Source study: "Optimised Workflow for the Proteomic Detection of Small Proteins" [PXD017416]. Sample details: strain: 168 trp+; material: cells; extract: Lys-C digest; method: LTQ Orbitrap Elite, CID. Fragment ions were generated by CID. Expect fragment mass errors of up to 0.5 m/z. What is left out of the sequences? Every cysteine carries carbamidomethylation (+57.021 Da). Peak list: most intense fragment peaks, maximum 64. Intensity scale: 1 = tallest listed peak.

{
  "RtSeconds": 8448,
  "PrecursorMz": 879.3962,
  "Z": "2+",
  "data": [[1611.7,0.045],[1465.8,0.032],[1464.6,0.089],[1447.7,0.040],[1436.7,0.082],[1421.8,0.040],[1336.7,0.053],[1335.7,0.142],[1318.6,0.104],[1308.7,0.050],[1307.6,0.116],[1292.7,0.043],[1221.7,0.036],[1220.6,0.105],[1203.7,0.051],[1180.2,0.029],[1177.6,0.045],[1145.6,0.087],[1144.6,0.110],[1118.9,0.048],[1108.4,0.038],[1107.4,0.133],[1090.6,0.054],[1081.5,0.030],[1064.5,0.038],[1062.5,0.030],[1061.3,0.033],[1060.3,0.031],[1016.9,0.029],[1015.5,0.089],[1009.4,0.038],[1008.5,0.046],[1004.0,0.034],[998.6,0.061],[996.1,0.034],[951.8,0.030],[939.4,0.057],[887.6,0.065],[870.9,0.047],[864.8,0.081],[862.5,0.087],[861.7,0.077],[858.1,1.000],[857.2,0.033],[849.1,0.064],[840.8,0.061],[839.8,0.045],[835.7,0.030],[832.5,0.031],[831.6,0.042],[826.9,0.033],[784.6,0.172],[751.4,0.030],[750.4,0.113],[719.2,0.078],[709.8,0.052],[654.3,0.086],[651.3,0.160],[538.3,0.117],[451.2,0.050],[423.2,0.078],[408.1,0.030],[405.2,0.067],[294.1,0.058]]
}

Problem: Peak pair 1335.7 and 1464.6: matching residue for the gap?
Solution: The gap amounts to 128.9; the matching residue is glutamate (E) at residue mass 129.0.

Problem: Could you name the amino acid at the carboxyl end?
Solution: Lysine, i.e. K.

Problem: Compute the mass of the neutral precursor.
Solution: First m/z − 1.00728, then × 2: 1756.778 Da.

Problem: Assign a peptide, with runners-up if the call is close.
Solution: [Carbamyl]-FMEYEQHVIDEFK, fairly high, 90%

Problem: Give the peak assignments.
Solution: 538.3: y4, 651.3: y5, 750.4: y6, 887.6: y7, 1015.5: y8, 1144.6: y9, 1307.6: y10, 654.3: y10^2, 1436.7: y11, 784.6: y12^2, 451.2: b3, 1008.5: b7, 1107.4: b8, 1220.6: b9, 1335.7: b10, 1464.6: b11, 1611.7: b12, 405.2: y3-H2O, 1318.6: b10-NH3, 1447.7: b11-NH3, 751.4: y6 isotope, 1009.4: b7 isotope, 1108.4: b8 isotope, 1145.6: y9 isotope, 1221.7: b9 isotope, 1308.7: y10 isotope, 1336.7: b10 isotope, 1465.8: b11 isotope

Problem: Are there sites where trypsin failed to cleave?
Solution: None were missed.

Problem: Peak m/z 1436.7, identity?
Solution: m/z 1436.7 corresponds to y11, i.e. the last 11 residues (EYEQHVIDEFK), charge 1+.